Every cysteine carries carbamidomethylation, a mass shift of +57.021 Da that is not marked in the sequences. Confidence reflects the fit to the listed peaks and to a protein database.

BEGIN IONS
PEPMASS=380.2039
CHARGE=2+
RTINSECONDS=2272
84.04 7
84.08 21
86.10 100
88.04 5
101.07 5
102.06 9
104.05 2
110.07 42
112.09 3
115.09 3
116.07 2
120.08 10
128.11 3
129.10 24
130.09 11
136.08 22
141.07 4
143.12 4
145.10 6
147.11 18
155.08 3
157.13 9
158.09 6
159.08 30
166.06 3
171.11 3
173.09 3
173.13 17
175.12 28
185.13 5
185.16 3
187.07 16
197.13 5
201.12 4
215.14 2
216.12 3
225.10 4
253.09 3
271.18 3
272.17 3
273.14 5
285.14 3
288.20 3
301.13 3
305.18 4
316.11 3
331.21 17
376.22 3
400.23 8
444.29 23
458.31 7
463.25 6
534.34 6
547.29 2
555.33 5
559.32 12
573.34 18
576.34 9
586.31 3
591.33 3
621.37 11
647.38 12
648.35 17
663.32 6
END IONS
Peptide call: DAELGVR
Est. probability: 80%
Assignments: 175.12 is y1; 331.21 is y3; 444.29 is y4; 573.34 is y5; 187.07 is b2; 316.11 is b3; 158.09 is y1-NH3; 555.33 is y5-H2O; 88.04 is a1; 159.08 is a2; 84.04 is Imm-E-H2O; 86.10 is Imm-L/I; 102.06 is Imm-E; 112.09 is Imm-R-NH3
Apparently also in the isolation window: IALSAGTK (2+, m/z 380.73): 147.11 is y1; 185.13 is b2; 305.18 is y3; 376.22 is y4; 463.25 is y5; 576.34 is y6; 647.38 is y7

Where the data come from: In terms of species, the sample is from Bombyx mori. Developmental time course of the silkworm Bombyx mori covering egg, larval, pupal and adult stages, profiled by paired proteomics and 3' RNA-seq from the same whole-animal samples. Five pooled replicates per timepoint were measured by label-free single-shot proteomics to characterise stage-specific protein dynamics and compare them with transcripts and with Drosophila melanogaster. Experimental condition: material: whole animal; time: pupa, day 3 post-pupation; stage: pupa. The sample was digested using trypsin. MS instrument: Orbitrap Exploris 480 | fragmentation: HCD.